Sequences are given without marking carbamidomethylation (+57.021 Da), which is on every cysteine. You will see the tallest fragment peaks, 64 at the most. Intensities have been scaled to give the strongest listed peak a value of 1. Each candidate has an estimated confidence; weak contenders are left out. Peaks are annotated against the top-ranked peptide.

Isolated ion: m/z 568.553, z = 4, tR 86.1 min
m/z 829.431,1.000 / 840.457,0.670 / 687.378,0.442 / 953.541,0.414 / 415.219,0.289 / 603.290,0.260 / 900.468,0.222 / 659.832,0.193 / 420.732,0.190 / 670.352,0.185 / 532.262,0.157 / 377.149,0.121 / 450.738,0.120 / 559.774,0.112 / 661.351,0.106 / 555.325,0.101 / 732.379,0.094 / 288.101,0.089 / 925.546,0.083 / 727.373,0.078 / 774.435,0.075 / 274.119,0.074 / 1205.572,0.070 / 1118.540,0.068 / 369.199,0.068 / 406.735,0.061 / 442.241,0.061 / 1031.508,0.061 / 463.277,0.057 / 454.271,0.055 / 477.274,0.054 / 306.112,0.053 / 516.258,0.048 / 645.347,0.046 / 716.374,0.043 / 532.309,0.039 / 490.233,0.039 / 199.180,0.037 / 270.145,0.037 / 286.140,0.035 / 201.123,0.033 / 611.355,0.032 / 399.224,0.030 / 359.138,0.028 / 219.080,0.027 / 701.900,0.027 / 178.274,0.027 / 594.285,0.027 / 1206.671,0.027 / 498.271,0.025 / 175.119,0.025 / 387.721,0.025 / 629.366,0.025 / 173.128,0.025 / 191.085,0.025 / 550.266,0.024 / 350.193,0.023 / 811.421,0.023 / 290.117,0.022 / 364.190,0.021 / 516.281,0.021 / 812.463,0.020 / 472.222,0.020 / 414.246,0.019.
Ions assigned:
m/z 173.128: int. IS-CO
m/z 175.119: y1
m/z 191.085: int. SM-CO
m/z 201.123: int. IS
m/z 219.080: int. SM
m/z 286.140: int. DK[+42.0106]
m/z 288.101: int. SSM-H2O
m/z 290.117: int. SMA
m/z 306.112: int. SSM
m/z 369.199: y3
m/z 377.149: int. SSMA
m/z 399.224: int. IDK[+42.0106]
m/z 414.246: a4
m/z 415.219: y7^2
m/z 420.732: b7^2
m/z 442.241: b4
m/z 450.738: y8^2
m/z 477.274: b8^2
m/z 516.258: y9^2
m/z 532.262: y4
m/z 555.325: b5
m/z 559.774: y10^2
m/z 594.285: y11-H2O^2
m/z 603.290: y11^2
m/z 645.347: y5
m/z 659.832: y12^2
m/z 670.352: b6
m/z 716.374: y13^2
m/z 732.379: y6
m/z 811.421: y7-H2O
m/z 812.463: a7
m/z 829.431: y7
m/z 840.457: b7
m/z 900.468: y8
m/z 925.546: a8
m/z 953.541: b8
m/z 1031.508: y9
m/z 1118.540: y10
m/z 1205.572: y11
Suggested sequence: DRGIIDK[+42.0106]IISSMAPSIYGHR
Assignment confidence: 90%
Monoisotopic mass: 2270.1841 Da; Intensity explained: 78%; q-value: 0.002; Organism: Saccharomyces cerevisiae; Measured neutral mass: 2270.183 Da; Order not fixed by the main ion series: D1-I4, G18-H19

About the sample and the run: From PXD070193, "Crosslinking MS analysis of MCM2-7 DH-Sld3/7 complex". Origin (species): Saccharomyces cerevisiae. Conditions of this sample: run type: fraction series; material: purified MCM2-7 double hexamer-Sld3/Sld7 protein complex; treatment: BS3 crosslinking; dose: 5 mM BS3; extract: tryptic peptides, size exclusion enriched crosslinked peptides; fraction: SEC fraction 8. The protease used was trypsin. Analysis was carried out on Orbitrap Fusion Lumos.